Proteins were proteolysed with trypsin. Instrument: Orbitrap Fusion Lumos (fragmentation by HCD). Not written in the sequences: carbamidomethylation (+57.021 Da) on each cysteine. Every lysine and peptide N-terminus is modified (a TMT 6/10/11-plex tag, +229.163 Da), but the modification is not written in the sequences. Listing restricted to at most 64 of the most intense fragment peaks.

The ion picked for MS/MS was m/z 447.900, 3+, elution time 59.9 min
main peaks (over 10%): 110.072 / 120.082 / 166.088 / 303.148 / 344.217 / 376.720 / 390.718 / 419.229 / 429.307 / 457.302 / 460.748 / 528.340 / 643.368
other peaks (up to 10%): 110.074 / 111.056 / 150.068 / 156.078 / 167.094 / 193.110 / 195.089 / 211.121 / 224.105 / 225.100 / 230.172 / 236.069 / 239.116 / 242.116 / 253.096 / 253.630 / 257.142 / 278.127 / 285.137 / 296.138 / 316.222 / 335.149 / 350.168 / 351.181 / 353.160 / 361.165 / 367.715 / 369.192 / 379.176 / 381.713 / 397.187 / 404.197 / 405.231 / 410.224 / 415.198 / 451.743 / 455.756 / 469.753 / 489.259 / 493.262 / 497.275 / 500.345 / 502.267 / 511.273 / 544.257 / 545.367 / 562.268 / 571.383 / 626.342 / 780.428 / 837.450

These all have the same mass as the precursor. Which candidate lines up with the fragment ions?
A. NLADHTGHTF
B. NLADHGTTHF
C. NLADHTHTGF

Select B (NLADHGTTHF).

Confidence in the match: 0.99
Fragment ions:
- 166.088: y1
- 303.148: y2
- 404.197: y3
- 562.268: y5
- 350.168: y6^2
- 344.217: b1
- 457.302: b2
- 528.340: b3
- 643.368: b4
- 780.428: b5
- 390.718: b5^2
- 837.450: b6
- 419.229: b6^2
- 469.753: b7^2
- 285.137: y2-H2O
- 544.257: y5-H2O
- 626.342: b4-NH3
- 381.713: b5-H2O^2
- 410.224: b6-H2O^2
- 460.748: b7-H2O^2
- 511.273: b8-H2O^2
- 316.222: a1
- 429.307: a2
- 500.345: a3
- 167.094: internal HG-CO
- 195.089: internal HG
- 211.121: internal TH-CO
- 225.100: internal DH-CO
- 239.116: internal TH
- 253.096: internal DH
- 278.127: internal HGT-H2O
- 296.138: internal HGT
- 397.187: internal HGTT
- 110.072: imm. H
- 120.082: imm. F
- 230.172: tag ion